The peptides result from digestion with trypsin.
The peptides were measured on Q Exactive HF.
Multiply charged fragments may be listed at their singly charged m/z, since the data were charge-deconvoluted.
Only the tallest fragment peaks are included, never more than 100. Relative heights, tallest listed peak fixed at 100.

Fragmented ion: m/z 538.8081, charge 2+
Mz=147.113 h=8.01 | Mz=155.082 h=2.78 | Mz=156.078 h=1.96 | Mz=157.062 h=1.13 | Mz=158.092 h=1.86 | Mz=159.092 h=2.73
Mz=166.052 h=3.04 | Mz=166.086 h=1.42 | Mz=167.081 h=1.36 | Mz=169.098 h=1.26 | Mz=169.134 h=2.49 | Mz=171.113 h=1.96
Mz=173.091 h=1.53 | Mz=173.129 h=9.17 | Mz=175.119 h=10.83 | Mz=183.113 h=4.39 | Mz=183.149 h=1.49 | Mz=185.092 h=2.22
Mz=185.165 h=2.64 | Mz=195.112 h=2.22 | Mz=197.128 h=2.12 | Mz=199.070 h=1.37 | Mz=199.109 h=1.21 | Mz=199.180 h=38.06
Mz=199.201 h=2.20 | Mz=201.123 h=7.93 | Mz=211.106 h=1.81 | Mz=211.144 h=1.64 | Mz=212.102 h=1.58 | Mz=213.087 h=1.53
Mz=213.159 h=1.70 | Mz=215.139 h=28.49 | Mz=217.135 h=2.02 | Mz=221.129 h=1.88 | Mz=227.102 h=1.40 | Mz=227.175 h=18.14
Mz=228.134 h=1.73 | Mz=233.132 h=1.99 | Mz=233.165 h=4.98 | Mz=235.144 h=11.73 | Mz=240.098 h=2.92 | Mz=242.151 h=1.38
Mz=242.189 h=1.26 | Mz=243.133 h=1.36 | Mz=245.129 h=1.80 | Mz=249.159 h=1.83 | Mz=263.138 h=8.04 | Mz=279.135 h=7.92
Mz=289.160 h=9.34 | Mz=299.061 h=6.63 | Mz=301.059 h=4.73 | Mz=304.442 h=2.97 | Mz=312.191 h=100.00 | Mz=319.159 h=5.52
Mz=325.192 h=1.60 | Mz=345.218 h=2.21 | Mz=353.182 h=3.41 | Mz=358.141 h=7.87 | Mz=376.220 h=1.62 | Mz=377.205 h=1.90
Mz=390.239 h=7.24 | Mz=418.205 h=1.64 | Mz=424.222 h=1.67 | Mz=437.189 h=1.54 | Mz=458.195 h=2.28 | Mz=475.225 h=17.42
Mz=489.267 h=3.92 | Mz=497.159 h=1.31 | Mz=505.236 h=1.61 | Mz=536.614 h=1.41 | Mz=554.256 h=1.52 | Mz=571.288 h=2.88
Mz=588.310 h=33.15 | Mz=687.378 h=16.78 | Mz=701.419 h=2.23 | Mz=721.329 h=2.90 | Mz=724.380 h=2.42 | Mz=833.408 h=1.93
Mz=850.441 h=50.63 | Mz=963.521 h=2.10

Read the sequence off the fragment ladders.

The precursor's neutral mass is 1075.602 Da, given m/z 538.8081 and charge 2+.

Starting from water plus a proton (19.018), the y series reads from the C-terminus:
y1 175.119: +156.101 = R
y2 289.160: +114.041 = N
y3 418.205: +129.045 = E
y4 475.225: +57.020 = G
y5 588.310: +113.085 = L/I
y6 687.378: +99.068 = V
y7 850.441: +163.063 = Y
y8 963.521: +113.080 = L/I
Difference between MH+ and the last y ion: 113.09 = L/I

Take a proton (1.007) as the start and read the b series from the N-terminus:
b2 227.175: +226.168 = a gap consistent with L/I + L/I
b3 390.239: +163.064 = Y

So the match is LIYVIGENR, and its mass works out to 1075.603 Da. The mass differences alone cannot distinguish L from I.

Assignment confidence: firm, 99%
Marked peaks:
* 175.119 = y1
* 289.160 = y2
* 418.205 = y3
* 475.225 = y4
* 588.310 = y5
* 687.378 = y6
* 850.441 = y7
* 963.521 = y8
* 227.175 = b2
* 390.239 = b3
* 158.092 = y1-NH3
* 458.195 = y4-NH3
* 571.288 = y5-NH3
* 833.408 = y7-NH3
* 199.180 = a2
* 171.113 = internal IG
* 185.165 = internal VI-CO
* 213.159 = internal VI
* 235.144 = internal YV-CO
* 263.138 = internal YV
* 376.220 = internal IYV